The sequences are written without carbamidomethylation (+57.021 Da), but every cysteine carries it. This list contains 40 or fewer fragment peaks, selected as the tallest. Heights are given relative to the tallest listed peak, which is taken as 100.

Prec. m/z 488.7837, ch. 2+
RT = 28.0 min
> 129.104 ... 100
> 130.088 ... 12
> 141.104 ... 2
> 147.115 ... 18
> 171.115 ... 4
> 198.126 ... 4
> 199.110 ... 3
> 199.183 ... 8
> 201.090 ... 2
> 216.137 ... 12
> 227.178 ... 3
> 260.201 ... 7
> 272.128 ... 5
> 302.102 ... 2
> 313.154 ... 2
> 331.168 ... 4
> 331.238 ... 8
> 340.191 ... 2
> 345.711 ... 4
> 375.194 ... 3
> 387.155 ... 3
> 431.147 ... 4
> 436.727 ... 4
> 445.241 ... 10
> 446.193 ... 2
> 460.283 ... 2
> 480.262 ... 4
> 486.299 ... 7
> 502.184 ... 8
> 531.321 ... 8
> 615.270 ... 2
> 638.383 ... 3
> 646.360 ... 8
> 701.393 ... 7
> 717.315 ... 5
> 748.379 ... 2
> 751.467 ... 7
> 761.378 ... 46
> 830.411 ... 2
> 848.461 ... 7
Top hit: KFSQPLEK
Match probability: 0.95
Other contenders: n/a
PTMs: none
Elemental formula: C45H73N11O13
Monoisotopic mass: 975.5389 Da
Precursor mass error: +14.2 ppm
Explained intensity: 16%
Backbone bonds with an ion: 4 of 7
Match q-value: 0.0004
Protein's organism: Carnobacterium maltaromaticum
Precursor neutral mass: 975.553 Da
Stretches of unproven order: F2-Q4, P5-L6
What each peak is: y1 at 147.115, y1-NH3 at 130.088, y4 at 486.299, y7 at 848.461, b6 at 701.393, prec-NH3 2+ at 480.262

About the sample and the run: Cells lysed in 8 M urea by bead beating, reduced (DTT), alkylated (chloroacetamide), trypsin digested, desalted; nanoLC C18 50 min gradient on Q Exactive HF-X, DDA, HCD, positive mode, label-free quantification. Recorded for this sample: material: bacterial cells; medium: meat simulation medium; time: exponential growth phase. Digestion enzyme: trypsin. MS2 spectra: HCD, acquired on Q Exactive HF-X.